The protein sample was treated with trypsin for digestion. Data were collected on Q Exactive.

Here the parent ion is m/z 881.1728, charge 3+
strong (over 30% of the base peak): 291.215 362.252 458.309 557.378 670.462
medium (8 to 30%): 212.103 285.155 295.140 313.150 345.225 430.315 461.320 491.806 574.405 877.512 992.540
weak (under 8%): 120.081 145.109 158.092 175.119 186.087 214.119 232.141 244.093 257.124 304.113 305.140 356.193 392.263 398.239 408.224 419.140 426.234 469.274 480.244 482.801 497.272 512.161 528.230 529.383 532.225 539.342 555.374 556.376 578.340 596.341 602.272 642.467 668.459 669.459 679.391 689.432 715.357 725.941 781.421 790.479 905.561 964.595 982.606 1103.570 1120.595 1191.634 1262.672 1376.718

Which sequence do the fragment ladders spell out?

The precursor, m/z 881.1728 with charge state 3+, has neutral mass 2640.497 Da.

y series, read from the C-terminus, starting from water plus a proton (19.018):
y1 291.215: +272.197 = K(+144.10)
y2 362.252: +71.037 = A
y3 461.320: +99.068 = V
y4 574.405: +113.085 = L/I
y5 689.432: +115.027 = D
y6 790.479: +101.047 = T
y7 877.512: +87.033 = S
y8 992.540: +115.028 = D
y9 1120.595: +128.055 = Q
y10 1191.634: +71.039 = A
y11 1262.672: +71.038 = A
y12 1376.718: +114.046 = N
Delta (MH+ - last y): 1264.79 = a gap, not read here

In the b series, reading runs from the N-terminus and begins at a proton (1.007):
b1 232.141: +231.134 = S with the terminal +144.10
b2 345.225: +113.084 = L/I
b3 458.309: +113.084 = L/I
b4 557.378: +99.069 = V
b5 670.462: +113.084 = L/I
b? 982.606: +312.144 = a gap, not read here

Given the precursor mass, the b ion at 982.606 and the y ion at 1376.718 break bonds that are 283.19 apart: a gap, not read here

Result: (+144.10)-SLLVL[312.144][283.19]NAAQDSTDLVAK(+144.10), incomplete where a mass is shown. L is written for L/I.

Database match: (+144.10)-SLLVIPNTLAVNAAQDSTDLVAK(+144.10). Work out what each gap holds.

The gap of 312.144 is PNT, calculated 312.143.
The gap of 283.19 is LAV, calculated 283.190.
Peptide mass: 2640.494 Da (calculated).

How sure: near certain
Annotated peaks: [(291.215, "y1+"), (362.252, "y2+"), (461.320, "y3+"), (574.405, "y4+"), (689.432, "y5+"), (790.479, "y6+"), (877.512, "y7+"), (992.540, "y8+"), (1120.595, "y9+"), (1191.634, "y10+"), (1262.672, "y11+"), (1376.718, "y12+"), (232.141, "b1+"), (345.225, "b2+"), (458.309, "b3+"), (557.378, "b4+"), (670.462, "b5+"), (982.606, "b8+"), (1103.570, "y9-NH3+"), (964.595, "b8-H2O+"), (430.315, "a3+"), (529.383, "a4+"), (642.467, "a5+"), (158.092, "int NA-CO"), (186.087, "int NA"), (212.103, "int PN"), (214.119, "int VN"), (244.093, "int QD"), (257.124, "int NAA"), (285.155, "int AVN"), (295.140, "int PNT-H2O"), (304.113, "int DST"), (313.150, "int PNT"), (356.193, "int AVNA"), (398.239, "int LAVN"), (419.140, "int DSTD"), (426.234, "int IPNT"), (497.272, "int PNTLA"), (596.341, "int PNTLAV"), (145.109, "cleaved tag")]